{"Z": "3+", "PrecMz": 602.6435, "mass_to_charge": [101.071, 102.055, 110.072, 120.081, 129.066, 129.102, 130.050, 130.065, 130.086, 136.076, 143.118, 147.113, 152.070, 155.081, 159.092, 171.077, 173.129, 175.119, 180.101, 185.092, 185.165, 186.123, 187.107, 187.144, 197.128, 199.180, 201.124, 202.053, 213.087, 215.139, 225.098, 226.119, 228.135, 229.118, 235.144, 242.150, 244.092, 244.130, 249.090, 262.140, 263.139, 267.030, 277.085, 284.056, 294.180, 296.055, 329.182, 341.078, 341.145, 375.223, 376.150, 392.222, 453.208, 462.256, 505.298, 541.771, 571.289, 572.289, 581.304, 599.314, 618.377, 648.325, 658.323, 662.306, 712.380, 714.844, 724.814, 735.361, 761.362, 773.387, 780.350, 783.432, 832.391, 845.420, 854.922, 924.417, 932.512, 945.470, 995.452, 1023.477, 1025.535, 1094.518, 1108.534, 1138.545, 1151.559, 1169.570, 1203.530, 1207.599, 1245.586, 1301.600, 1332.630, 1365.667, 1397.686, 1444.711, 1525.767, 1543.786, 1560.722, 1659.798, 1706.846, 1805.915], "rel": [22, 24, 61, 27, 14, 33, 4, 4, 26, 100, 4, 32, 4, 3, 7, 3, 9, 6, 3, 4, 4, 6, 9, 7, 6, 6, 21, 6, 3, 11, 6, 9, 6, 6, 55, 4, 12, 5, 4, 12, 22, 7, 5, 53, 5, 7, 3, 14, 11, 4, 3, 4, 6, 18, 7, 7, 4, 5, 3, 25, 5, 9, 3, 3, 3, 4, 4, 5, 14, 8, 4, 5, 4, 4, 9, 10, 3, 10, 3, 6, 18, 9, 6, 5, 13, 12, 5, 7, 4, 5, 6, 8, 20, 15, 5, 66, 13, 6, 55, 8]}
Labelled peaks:
Imm-Y	136.08
y(13)	1543.79
Imm-H	110.07
a(2)	235.14
y(14)	1706.85
y(1)-18	129.10
y(1)	147.11
Imm-F	120.08
y(1)-17	130.09
y(5)	599.31
b(2)	263.14
Imm-Q	101.07
internal-SI	201.12
y(4)	462.26
y(12)	1444.71
y(2)	262.14
internal-SI-28	173.13
b(9)	1094.52
prec	1805.92
b(10)	1207.60
internal-ID	229.12
b(8)	1023.48
internal-HS	225.10
internal-HSID	453.21
internal-VQ	228.14
b(14)	1659.80
y(13)-18	1525.77
y(2)-18	244.13
y(7)	783.43
y(3)	375.22
y(7)^2+	392.22
y(14)-17^2+	845.42
y(5)-18	581.30
Peptide matches:
#1 VYVQRDFDALHSIDK, probability 99%
Chemical formula: C81H124N22O25 | Calculated mass: 1804.9108 Da | Mass error: -1.2 ppm | Cleavages seen: 10 of 14 | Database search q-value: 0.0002 | Source protein: Collagen alpha-6(VI) chain (col6a4a, A0AB32TBZ3) | Location: 960-974 | Species: Danio rerio | Precursor neutral mass: 1804.909 Da | Residues whose order the peaks leave open: Q4-D8

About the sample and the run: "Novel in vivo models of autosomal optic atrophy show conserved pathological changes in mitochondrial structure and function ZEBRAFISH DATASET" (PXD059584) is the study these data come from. Material from Danio rerio was analysed. Conditions of this sample: material: larval heads. Proteins were subjected to digestion with trypsin. Acquired on Q Exactive. Multiply charged fragments may be listed at their singly charged m/z, since the data were charge-deconvoluted.